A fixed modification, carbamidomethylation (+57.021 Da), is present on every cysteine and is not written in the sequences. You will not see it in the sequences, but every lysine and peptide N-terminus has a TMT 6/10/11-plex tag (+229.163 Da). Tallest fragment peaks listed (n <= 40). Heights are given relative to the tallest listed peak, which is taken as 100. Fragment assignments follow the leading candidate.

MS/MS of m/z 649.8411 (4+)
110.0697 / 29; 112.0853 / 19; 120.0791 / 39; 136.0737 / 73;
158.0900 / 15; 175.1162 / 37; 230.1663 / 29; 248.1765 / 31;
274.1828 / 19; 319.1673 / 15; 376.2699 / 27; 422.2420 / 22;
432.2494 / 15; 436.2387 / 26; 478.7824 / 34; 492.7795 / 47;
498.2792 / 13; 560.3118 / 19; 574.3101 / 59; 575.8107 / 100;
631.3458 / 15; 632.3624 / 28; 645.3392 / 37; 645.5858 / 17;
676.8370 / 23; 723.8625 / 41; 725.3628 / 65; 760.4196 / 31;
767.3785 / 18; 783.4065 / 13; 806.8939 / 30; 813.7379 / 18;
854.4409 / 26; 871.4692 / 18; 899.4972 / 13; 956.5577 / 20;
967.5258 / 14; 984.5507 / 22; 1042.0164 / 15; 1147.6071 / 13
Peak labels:
Imm-R-NH3	112.0853
Imm-F	120.0791
Imm-Y	136.0737
y1-NH3	158.0900
y1	175.1162
tag ion	230.1663
y3	319.1673
y4	432.2494
b6++	436.2387
b7++	492.7795
b2-NH3	498.2792
b8++	574.3101
y10++	575.8107
y6	632.3624
precursor-H2O++++	645.3392
precursor-NH3++++	645.5858
y12++	676.8370
b11++	723.8625
y13++	725.3628
y7	760.4196
b12++	767.3785
b5-NH3	783.4065
y14++	806.8939
b6-NH3	854.4409
b6	871.4692
y8-NH3	899.4972
a7	956.5577
b7-NH3	967.5258
b7	984.5507
b8	1147.6071
Top candidate: ERPTSAIYPSDSFRQSLLGSR
P(correct): 0.99
Alternative assignments: -
Modified residues: only the fixed ones
Calculated monoisotopic mass: 2595.3608 Da
Precursor mass error: -9.8 ppm
Matched intensity: 80%
Source protein: Rho guanine nucleotide exchange factor 2 (Arhgef2, Q60875)
Protein positions: 118-138
Organism: Mus musculus
Residues whose order the peaks leave open: E1-A6, S10-D11, F13-R14, S16-L17, G19-S20

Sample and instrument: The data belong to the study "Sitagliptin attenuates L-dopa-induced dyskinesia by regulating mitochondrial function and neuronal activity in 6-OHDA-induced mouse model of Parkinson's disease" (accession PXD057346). Derived from Mus musculus. Recorded for this sample: run type: fraction series; material: striatum; mixed conditions: vehicle + L-dopa and sitagliptin + L-dopa; fraction: fraction 07. Protein digestion was performed with trypsin. The peptide ions were fragmented by HCD; the mass spectrometer was Orbitrap Exploris 240.